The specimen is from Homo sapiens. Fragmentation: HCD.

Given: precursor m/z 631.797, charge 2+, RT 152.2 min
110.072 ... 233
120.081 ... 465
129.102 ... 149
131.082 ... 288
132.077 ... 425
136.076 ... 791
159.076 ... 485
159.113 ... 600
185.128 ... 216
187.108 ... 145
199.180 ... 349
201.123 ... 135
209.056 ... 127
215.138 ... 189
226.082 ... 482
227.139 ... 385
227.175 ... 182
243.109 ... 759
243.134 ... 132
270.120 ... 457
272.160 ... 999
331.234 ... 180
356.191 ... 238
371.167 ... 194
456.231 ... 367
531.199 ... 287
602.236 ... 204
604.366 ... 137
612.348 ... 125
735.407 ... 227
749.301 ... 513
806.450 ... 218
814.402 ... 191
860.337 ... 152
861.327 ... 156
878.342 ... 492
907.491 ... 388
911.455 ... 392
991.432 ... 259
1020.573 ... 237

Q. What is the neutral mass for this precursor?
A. 1261.579 Da, obtained as 2 × (m/z − 1.00728).

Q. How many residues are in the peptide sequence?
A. Peptide length = 11 residues.

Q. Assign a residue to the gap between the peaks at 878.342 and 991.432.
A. Subtraction gives 113.090, which matches the residue mass of leucine or isoleucine (L/I) (113.084).

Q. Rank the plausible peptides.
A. SALLEFAC(cam)THN
Assignment confidence: 0.99
Alternatives: none

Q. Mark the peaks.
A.
- 110.07: immonium H
- 120.08: immonium F
- 131.08: a2+
- 159.08: b2+
- 185.13: AL internal
- 199.18: LL-CO internal
- 215.14: LE-CO internal
- 227.18: LL internal
- 243.13: LE internal
- 270.12: y2+
- 272.16: b3+
- 371.17: y3+
- 531.20: y4+
- 602.24: y5+
- 749.30: y6+
- 860.34: y7-H2O+
- 861.33: y7-NH3+
- 878.34: y7+
- 991.43: y8+

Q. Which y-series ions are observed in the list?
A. y2, y3, y4, y5, y6, y7 and y8.

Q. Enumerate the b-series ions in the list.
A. b2 and b3.

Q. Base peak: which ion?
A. The signal at m/z 272.160 corresponds to b3+, namely the first 3 residues (SAL), charge 1+.

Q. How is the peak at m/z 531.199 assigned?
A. m/z 531.199 is y4+: the last 4 residues (CTHN), charge 1+.